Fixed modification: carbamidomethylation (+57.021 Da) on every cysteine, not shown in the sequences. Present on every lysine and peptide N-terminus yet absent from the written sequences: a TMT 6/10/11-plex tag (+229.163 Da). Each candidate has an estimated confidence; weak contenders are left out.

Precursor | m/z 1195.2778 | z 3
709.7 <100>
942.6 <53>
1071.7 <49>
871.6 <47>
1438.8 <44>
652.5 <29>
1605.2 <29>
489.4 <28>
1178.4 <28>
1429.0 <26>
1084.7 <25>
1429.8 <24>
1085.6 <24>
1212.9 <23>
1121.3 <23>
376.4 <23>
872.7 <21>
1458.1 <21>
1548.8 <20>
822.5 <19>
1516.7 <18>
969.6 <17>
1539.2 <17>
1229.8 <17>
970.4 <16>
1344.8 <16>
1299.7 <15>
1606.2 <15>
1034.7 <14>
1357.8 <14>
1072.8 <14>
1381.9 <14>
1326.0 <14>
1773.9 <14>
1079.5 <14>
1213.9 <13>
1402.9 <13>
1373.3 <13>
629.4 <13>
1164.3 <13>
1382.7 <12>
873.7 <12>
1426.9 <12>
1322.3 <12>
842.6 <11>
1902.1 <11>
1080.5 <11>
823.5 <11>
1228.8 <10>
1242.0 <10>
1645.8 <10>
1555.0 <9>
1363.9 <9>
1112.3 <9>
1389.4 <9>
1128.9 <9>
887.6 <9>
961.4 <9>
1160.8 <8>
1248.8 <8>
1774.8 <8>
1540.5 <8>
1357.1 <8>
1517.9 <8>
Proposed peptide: GTIQEIAEGTDGDEGAQQQTLQDFLGYLK, 0.99
Modified residues: only the fixed ones
Formula: C150[13C]8H249N37[15N]2O55
Calculated mass: 3582.8095 Da
Share of listed intensity explained: 57%
Backbone bonds with an ion: 19 of 28
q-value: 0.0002
Measured neutral mass: 3582.812 Da
Stretches of unproven order: G1-Q4, E5-I6, A7-E8, G12-D13, G15-A16, T20-Q22
Fragment annotation:
709.7 <100> y4
942.6 <53> b7 or b17-H2O++
1071.7 <49> b8
871.6 <47> b6
1438.8 <44> unassigned
652.5 <29> y3
1605.2 <29> b28++
489.4 <28> y2
1178.4 <28> y19++
1429.0 <26> unassigned
1084.7 <25> y7
1429.8 <24> unassigned
1085.6 <24> unassigned
1212.9 <23> unassigned
1121.3 <23> unassigned
376.4 <23> y1
872.7 <21> b6 isotope
1458.1 <21> unassigned
1548.8 <20> unassigned
822.5 <19> y5
1516.7 <18> b13
969.6 <17> y6
1539.2 <17> unassigned
1229.8 <17> b10
970.4 <16> unassigned
1344.8 <16> b11
1299.7 <15> unassigned
1606.2 <15> unassigned
1034.7 <14> y16++
1357.8 <14> unassigned
1072.8 <14> b8 isotope
1381.9 <14> b24++
1326.0 <14> unassigned
1773.9 <14> b16
1079.5 <14> b19++
1213.9 <13> unassigned
1402.9 <13> unassigned
1373.3 <13> unassigned
629.4 <13> b4
1164.3 <13> unassigned
1382.7 <12> unassigned
873.7 <12> unassigned
1426.9 <12> y10
1322.3 <12> unassigned
842.6 <11> unassigned
1902.1 <11> b17
1080.5 <11> unassigned
823.5 <11> unassigned
1228.8 <10> y20++
1242.0 <10> unassigned
1645.8 <10> b14
1555.0 <9> y11
1363.9 <9> unassigned
1112.3 <9> unassigned
1389.4 <9> unassigned
1128.9 <9> unassigned
887.6 <9> b16++
961.4 <9> unassigned
1160.8 <8> unassigned
1248.8 <8> unassigned
1774.8 <8> b16 isotope
1540.5 <8> unassigned
1357.1 <8> y23++
1517.9 <8> unassigned

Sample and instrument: The sample was taken from Paratrimastix pyriformis. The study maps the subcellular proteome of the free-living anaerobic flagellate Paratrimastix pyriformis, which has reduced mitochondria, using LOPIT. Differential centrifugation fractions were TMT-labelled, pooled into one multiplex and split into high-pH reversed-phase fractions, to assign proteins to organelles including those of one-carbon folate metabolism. Experimental condition: material: cells; tmt channels: differential centrifugation subcellular fractions (LOPIT). Proteins were digested with trypsin. The instrument was Orbitrap Fusion, and the fragmentation method was CID. Low-resolution MS/MS; allow 0.5 m/z on fragment masses.